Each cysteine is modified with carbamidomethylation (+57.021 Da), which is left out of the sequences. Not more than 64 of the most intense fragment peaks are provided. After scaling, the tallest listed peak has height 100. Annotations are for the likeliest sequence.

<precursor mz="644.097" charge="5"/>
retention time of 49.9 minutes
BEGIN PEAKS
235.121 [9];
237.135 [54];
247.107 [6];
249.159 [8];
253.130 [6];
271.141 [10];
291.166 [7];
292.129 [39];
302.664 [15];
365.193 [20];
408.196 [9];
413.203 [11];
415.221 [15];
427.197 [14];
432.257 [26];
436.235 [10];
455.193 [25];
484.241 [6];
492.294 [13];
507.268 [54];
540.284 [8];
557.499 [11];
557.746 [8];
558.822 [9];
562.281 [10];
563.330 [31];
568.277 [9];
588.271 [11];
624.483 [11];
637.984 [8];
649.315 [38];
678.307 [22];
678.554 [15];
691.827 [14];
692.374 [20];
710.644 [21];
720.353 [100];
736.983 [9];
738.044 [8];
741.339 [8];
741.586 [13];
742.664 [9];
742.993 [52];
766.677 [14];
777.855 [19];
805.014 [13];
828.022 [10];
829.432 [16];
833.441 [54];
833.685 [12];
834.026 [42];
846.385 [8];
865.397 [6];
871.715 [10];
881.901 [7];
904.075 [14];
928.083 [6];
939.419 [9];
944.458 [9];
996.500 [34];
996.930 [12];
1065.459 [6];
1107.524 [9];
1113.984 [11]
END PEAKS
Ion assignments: 492.294 -> y4 | 563.330 -> y5 +A | 692.374 -> y6 +E | 829.432 -> y7 +H | 415.221 -> y7²⁺ | 944.458 -> y8 +D | 1107.524 -> y9 +Y | 691.827 -> y11²⁺ +FQ | 777.855 -> y13²⁺ +GN(+0.98) | 846.385 -> y14²⁺ +H | 881.901 -> y15²⁺ +A | 588.271 -> y15³⁺ | 939.419 -> y16²⁺ +D | 996.930 -> y17²⁺ +D | 1065.459 -> y18²⁺ +H | 710.644 -> y18³⁺ | 1113.984 -> y19²⁺ +P | 742.993 -> y19³⁺ | 766.677 -> y20³⁺ +A | 805.014 -> y21³⁺ +D | 834.026 -> y22³⁺ +S | 871.715 -> y23³⁺ +L | 904.075 -> y24³⁺ +P | 237.135 -> b2 +VH | 365.193 -> b3 +Q | 436.235 -> b4 +A | 507.268 -> b5 +A | 302.664 -> b6²⁺ +P | 235.121 -> internal PH | 271.141 -> internal QAA | 413.203 -> internal PLSD | 484.241 -> internal PLSDA
Candidates, best first:
- VHQAAPLSDAPHDDAHGN(+0.98)FQYDHEAFLGR | strong, 95%
Theoretical neutral mass: 3215.4445 Da | Explained intensity: 50% | Bonds covered: 22 of 28 | Protein match: Reticulocalbin-3 (RCN3, Q96D15) | Protein positions: 34-62 | Taxon: Homo sapiens | Measured neutral mass: 3215.449 Da | Residues the ladder does not order: V1-H2, G17-N18, F19-Q20, F26-R29
Likely also present: SGFYIASGDVSGK (2+), giving 291.166 -> y3 | 292.129 -> b3 | 455.193 -> b4 | 562.281 -> y6 | 568.277 -> b5 | 649.315 -> y7 | 720.353 -> y8 | 833.441 -> y9 | 996.500 -> y10

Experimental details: Source species: Homo sapiens. Experimental condition: strain: HCA2-hTert; material: primary fibroblasts; genotype: ATG7 knockout; treatment: heavy SILAC labeling (13C6 Arg, 13C6 Lys); time: 6 days of labeling; medium: SILAC MEM with 15% dialyzed FBS; setting: confluent quiescent culture. Digested with trypsin. Peptides were fragmented with HCD.